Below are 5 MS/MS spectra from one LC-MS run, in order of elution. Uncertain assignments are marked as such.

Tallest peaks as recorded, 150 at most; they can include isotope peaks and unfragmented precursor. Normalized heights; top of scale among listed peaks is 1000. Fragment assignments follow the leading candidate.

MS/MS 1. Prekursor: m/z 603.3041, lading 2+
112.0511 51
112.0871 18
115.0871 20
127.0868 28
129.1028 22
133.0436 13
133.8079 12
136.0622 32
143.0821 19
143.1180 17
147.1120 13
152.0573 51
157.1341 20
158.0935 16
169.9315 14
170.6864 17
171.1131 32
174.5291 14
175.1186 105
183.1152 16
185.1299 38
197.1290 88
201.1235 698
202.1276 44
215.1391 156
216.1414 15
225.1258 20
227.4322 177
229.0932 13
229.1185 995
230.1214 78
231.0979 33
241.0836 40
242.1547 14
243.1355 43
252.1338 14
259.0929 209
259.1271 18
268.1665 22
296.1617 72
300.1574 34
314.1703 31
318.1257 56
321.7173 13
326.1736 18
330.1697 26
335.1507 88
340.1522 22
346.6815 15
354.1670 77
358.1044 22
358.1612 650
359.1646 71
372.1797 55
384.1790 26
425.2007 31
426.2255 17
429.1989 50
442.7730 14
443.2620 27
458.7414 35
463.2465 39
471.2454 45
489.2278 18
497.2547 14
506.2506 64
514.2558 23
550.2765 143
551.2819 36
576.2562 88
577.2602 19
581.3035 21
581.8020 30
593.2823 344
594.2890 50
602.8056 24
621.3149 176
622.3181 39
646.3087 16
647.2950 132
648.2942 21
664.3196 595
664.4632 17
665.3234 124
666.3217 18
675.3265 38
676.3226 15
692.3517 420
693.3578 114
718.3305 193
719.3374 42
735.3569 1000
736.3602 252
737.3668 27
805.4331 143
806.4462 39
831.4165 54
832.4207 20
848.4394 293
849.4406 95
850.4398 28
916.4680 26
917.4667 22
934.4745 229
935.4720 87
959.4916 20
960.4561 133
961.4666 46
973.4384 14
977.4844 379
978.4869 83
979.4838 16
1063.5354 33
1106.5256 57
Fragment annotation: {"175.1186": "y1 +R", "335.1507": "y2 +C[Carbamidomethyl]", "506.2506": "y3 +K[Carbamyl]", "593.2823": "y4 +S", "664.3196": "y5 +A", "735.3569": "y6 +A", "848.4394": "y7 +I", "977.4844": "y8 +E", "1106.5256": "y9 +E", "229.1185": "b2 +VE", "358.1612": "b3 +E", "471.2454": "b4 +I", "158.0935": "y1-NH3", "318.1257": "y2-NH3", "489.2278": "y3-NH3", "576.2562": "y4-NH3", "646.3087": "y5-H2O", "647.2950": "y5-NH3", "718.3305": "y6-NH3", "831.4165": "y7-NH3", "960.4561": "y8-NH3", "340.1522": "b3-H2O", "201.1235": "a2", "330.1697": "a3", "115.0871": "AA-CO internal", "143.0821": "AA internal", "157.1341": "IA-CO internal", "185.1299": "IA internal", "215.1391": "EI-CO internal", "225.1258": "EI-H2O internal", "231.0979": "EE-CO internal", "241.0836": "EE-H2O internal", "243.1355": "EI internal", "259.0929": "EE internal", "296.1617": "EIA-H2O internal", "314.1703": "EIA internal", "354.1670": "EEI-H2O internal", "372.1797": "EEI internal", "112.0871": "imm(R-NH3)", "133.0436": "imm(C(cam))", "202.1276": "a2 isotope", "216.1414": "EI-CO internal isotope", "230.1214": "b2 isotope", "359.1646": "b3 isotope", "577.2602": "y4-NH3 isotope", "594.2890": "y4 isotope", "648.2942": "y5-NH3 isotope", "665.3234": "y5 isotope", "666.3217": "y5 2nd isotope", "719.3374": "y6-NH3 isotope", "736.3602": "y6 isotope", "737.3668": "y6 2nd isotope", "832.4207": "y7-NH3 isotope", "849.4406": "y7 isotope", "850.4398": "y7 2nd isotope", "961.4666": "y8-NH3 isotope", "978.4869": "y8 isotope", "979.4838": "y8 2nd isotope"}
Leading candidate: VEEIAASK[Carbamyl]C[Carbamidomethyl]R (0.90)
Elemental formula: C48H84N16O18S | Monoisotopic mass: 1204.5870 Da | Protein: Large ribosomal subunit protein eL20 (RPL18A, Q02543) | Protein positions: 129-138 | Order not fixed by the main ion series: none

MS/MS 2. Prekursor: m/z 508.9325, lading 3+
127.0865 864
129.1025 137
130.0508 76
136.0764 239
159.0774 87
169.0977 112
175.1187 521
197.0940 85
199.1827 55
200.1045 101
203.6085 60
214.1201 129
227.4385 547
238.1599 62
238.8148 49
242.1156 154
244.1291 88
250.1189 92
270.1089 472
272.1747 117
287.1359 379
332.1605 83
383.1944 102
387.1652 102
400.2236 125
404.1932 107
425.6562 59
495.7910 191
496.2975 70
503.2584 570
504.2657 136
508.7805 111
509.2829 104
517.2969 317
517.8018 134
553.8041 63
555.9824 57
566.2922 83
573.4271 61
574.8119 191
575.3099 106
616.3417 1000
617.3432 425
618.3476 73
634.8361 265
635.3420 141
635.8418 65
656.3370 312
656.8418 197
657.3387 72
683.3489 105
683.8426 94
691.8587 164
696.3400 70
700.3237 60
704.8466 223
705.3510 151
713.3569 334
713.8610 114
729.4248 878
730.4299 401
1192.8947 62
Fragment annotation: {"175.1187": "y1 +R", "517.2969": "y8 2+", "574.8119": "y9 2+ +D", "656.3370": "y10 2+ +Y", "713.3569": "y11 2+ +N", "214.1201": "b2 +VN", "566.2922": "y9-NH3 2+", "704.8466": "y11-NH3 2+", "197.0940": "b2-NH3", "503.2584": "precursor-NH3 3+", "136.0764": "imm(Y)", "517.8018": "y8 2+ isotope", "575.3099": "y9 2+ isotope", "656.8418": "y10 2+ isotope", "657.3387": "y10 2+ 2nd isotope", "705.3510": "y11-NH3 2+ isotope", "713.8610": "y11 2+ isotope"}
Leading candidate: VNYDTTESK[Carbamyl]LRR (0.30)

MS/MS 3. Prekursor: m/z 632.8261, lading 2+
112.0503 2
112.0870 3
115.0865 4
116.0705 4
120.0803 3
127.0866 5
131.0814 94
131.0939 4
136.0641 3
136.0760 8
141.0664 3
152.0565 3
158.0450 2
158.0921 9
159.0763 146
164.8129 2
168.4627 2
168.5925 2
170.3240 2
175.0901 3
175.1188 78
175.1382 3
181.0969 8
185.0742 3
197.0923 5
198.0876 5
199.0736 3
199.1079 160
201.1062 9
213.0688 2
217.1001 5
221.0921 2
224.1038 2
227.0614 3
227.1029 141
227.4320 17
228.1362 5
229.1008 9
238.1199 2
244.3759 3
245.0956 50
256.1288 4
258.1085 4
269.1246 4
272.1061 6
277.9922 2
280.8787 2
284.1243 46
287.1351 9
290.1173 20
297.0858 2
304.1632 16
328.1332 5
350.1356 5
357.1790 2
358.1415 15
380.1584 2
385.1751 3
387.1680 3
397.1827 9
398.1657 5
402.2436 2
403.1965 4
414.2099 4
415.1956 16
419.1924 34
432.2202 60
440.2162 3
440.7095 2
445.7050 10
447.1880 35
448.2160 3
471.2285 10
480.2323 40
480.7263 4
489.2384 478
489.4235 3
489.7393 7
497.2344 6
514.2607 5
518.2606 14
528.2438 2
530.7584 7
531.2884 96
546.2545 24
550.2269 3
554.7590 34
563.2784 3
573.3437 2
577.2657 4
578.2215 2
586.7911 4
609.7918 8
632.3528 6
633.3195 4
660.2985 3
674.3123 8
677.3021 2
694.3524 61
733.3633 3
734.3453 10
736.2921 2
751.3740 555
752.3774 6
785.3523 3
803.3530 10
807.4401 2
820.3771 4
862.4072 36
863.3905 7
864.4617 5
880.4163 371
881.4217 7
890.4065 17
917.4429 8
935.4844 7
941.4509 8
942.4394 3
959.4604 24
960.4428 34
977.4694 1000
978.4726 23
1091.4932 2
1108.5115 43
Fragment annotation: none
Leading candidate: no confident match

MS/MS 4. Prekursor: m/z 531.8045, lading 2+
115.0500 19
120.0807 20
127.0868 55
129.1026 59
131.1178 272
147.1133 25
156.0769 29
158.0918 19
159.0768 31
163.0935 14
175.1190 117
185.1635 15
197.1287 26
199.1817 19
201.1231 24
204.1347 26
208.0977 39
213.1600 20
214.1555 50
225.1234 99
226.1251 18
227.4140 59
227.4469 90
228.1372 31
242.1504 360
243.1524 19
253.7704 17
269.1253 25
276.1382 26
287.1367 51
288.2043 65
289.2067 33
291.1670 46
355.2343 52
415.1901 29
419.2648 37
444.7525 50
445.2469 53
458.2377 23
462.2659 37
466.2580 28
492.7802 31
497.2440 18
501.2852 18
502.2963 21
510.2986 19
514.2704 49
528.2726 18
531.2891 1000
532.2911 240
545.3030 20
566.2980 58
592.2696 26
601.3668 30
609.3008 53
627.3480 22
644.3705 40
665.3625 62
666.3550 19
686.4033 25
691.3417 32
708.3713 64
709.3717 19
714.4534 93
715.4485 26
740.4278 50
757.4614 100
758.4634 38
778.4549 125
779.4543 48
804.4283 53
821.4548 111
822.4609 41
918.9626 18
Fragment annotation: {"147.1133": "y1 +K", "204.1347": "y2 +G", "291.1670": "y3 +S", "462.2659": "y4 +K[Carbamyl]", "609.3008": "y5 +M[Oxidation]", "708.3713": "y6 +V", "821.4548": "y7 +L", "242.1504": "b2 +LQ", "355.2343": "b3 +L", "129.1026": "y1-H2O", "545.3030": "y5-CH4SO", "644.3705": "y6-CH4SO", "691.3417": "y6-NH3", "757.4614": "y7-CH4SO", "804.4283": "y7-NH3", "466.2580": "y8-H2O 2+", "225.1234": "b2-NH3", "214.1555": "a2", "226.1251": "b2-NH3 isotope", "243.1524": "b2 isotope", "709.3717": "y6 isotope", "758.4634": "y7-CH4SO isotope", "822.4609": "y7 isotope"}
Leading candidate: LQLVM[Oxidation]K[Carbamyl]SGK (0.90)
Elemental formula: C45H83N13O14S | Monoisotopic mass: 1061.5903 Da | Protein: Large ribosomal subunit protein eL30 (RPL30, P62888) | Protein positions: 18-26 | Order not fixed by the main ion series: L1-Q2

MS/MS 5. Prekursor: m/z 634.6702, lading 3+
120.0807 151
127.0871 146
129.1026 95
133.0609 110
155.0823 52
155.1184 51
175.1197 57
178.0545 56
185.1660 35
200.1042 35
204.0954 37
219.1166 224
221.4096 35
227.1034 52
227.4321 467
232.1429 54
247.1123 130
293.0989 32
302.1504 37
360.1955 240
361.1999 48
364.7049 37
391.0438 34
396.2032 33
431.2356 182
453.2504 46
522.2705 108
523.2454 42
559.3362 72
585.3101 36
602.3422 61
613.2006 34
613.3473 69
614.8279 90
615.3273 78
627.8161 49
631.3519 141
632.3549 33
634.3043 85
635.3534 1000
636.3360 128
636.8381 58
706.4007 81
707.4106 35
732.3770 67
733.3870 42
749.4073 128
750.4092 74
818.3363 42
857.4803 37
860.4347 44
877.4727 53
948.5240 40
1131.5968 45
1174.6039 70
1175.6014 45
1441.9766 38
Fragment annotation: {"175.1197": "y1 +R", "232.1429": "y2 +G", "431.2356": "y4 +AQ", "602.3422": "y5 +K[Carbamyl]", "749.4073": "y6 +F", "877.4727": "y7 +Q", "948.5240": "y8 +A", "1174.6039": "y10 +PE", "636.3360": "y11 2+ +P", "247.1123": "b2 +M[Oxidation]V", "360.1955": "b3 +I", "631.3519": "b6 +ITG", "585.3101": "y5-NH3", "732.3770": "y6-NH3", "860.4347": "y7-NH3", "627.8161": "y11-NH3 2+", "613.3473": "b6-H2O", "219.1166": "a2", "127.0871": "GP-CO internal", "155.0823": "GP internal", "200.1042": "AQ internal", "227.1034": "PE internal", "120.0807": "imm(F)", "361.1999": "b3 isotope", "632.3549": "b6 isotope", "636.8381": "y11 2+ isotope", "733.3870": "y6-NH3 isotope", "750.4092": "y6 isotope", "1175.6014": "y10 isotope"}
Leading candidate: M[Oxidation]VIITGPPEAQFK[Carbamyl]AQGR (0.90)
Elemental formula: C83H136N24O25S | Monoisotopic mass: 1900.9829 Da | Order not fixed by the main ion series: M1-V2, I4-G6, P8-E9, A14-Q15

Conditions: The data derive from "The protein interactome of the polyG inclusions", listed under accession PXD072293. The sample was prepared from Homo sapiens. Sample conditions: strain: HEK293T; material: cells; genotype: nuclear polyG-EGFP overexpression; treatment: transfection with polyG-EGFP plasmid; time: 48 hours post transfection; extract: purified sarcosyl-insoluble inclusion fraction. Enzyme: trypsin. Instrument: timsTOF Pro; fragmentation: HCD.